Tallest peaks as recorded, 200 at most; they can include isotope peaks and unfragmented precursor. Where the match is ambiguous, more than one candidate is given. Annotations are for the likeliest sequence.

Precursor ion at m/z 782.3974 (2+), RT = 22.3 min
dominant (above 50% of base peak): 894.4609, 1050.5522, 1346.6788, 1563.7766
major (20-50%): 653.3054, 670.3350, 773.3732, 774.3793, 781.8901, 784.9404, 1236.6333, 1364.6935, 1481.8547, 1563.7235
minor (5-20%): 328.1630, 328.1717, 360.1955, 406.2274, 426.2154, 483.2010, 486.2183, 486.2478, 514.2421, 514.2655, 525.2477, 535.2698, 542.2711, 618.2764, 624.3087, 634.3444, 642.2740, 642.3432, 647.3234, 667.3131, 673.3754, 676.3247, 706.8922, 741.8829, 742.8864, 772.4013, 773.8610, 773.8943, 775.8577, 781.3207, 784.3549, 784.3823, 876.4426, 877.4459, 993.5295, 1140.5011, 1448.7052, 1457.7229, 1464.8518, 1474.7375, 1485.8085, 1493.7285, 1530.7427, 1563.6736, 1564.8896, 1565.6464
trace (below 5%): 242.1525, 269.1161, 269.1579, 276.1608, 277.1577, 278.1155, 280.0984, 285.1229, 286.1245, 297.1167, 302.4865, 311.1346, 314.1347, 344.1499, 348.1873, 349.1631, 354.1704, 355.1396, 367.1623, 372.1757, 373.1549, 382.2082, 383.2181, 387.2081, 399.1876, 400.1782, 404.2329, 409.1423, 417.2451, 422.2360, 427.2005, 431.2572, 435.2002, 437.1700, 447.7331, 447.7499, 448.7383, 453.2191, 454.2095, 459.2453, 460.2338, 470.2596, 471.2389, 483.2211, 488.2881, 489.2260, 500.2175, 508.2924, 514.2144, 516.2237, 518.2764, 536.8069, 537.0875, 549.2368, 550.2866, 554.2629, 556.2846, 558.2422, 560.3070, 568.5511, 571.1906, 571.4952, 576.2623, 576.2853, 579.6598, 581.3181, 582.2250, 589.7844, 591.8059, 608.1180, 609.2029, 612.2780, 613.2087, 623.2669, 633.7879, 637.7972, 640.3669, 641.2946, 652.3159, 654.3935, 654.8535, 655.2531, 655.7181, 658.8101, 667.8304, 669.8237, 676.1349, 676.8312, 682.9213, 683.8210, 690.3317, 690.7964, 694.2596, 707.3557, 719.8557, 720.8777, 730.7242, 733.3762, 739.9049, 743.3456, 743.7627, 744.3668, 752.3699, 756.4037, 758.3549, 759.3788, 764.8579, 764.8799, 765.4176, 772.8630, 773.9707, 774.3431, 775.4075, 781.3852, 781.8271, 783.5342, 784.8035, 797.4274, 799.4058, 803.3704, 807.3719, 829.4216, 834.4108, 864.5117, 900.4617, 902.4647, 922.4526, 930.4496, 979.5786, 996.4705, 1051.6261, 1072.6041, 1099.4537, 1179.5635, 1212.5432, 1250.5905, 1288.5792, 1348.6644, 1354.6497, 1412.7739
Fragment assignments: 406.2274 = y4 | 535.2698 = y5 +E | 634.3444 = y6 +V | 894.4609 = y8 +PY | 447.7331 = y8++ | 993.5295 = y9 +V | 1050.5522 = y10 +G | 1236.6333 = y11 +W | 1364.6935 = y12 +Q | 328.1630 = b3 +AQQ | 514.2421 = b4 +W | 670.3350 = b6 +GV | 930.4496 = b8 +PY | 876.4426 = y8-H2O | 1346.6788 = y12-H2O | 1474.7375 = y13-H2O | 311.1346 = b3-NH3 | 652.3159 = b6-H2O | 653.3054 = b6-NH3 | 486.2478 = a4 | 642.3432 = a6 | 360.1955 = VPY internal | 471.2389 = QWGV internal | 877.4459 = y8-H2O iso1
Top hit: AQQWGVPYVETSAK (near certain, 99%)
Modified residues: none; Calculated mass: 1562.7729 Da; Error: +4.7 ppm; Matched intensity: 35%; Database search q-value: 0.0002
Likely interfering peptide: DPTAEQFQEELEK, charge 2, m/z 782.37; its peaks: 314.1347 = b3 | 514.2144 = b5 | 642.2740 = b6 | 647.3234 = y5 | 922.4526 = y7 | 1179.5635 = y9 | 1250.5905 = y10 | 1288.5792 = b11 | 1448.7052 = y12

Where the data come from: The proteins underwent trypsin digestion. Spectra were acquired on timsTOF Pro.